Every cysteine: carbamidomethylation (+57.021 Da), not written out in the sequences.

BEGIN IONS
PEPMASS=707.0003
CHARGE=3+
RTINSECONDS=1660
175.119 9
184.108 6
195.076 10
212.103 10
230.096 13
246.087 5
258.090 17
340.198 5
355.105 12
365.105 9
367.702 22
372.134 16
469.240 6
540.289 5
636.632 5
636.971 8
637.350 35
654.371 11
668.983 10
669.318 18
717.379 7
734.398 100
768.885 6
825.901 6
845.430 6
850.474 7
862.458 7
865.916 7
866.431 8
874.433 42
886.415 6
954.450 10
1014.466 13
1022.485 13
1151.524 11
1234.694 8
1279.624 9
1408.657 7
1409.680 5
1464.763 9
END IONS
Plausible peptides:
  NPCPNKEKECQPPFAFR - 0.99
PTMs: only the fixed ones | Calculated monoisotopic mass: 2117.9775 Da | Error: +0.7 ppm | Bonds covered: 14 of 16 | Measured neutral mass: 2117.979 Da | Stretches of unproven order: F14-F16
Ions assigned: 175.119 = y1 | 184.108 = a2 | 195.076 = b2-NH3 | 212.103 = b2 | 230.096 = PC-CO internal | 258.090 = PC internal | 340.198 = PNK internal | 355.105 = b3-NH3 | 367.702 = y6 2+ | 372.134 = b3 | 469.240 = PNKE internal | 540.289 = y4 | 636.632 = y15 3+ | 636.971 = y15 3+ M+1 | 637.350 = y5 | 668.983 = y16 3+ | 669.318 = y16 3+ M+1 | 717.379 = y6-NH3 | 734.398 = y6 | 768.885 = y12 2+ | 825.901 = y13 2+ | 845.430 = y7-NH3 | 862.458 = y7 | 865.916 = y14-NH3 2+ | 874.433 = y14 2+ | 954.450 = y15 2+ | 1022.485 = y8 | 1151.524 = y9 | 1279.624 = y10 | 1408.657 = y11

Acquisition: The sample was obtained from Homo sapiens. Recorded for this sample: material: extracellular vesicles from monocyte-derived macrophages. The protein sample was treated with trypsin for digestion. Note that fragmentation was by HCD.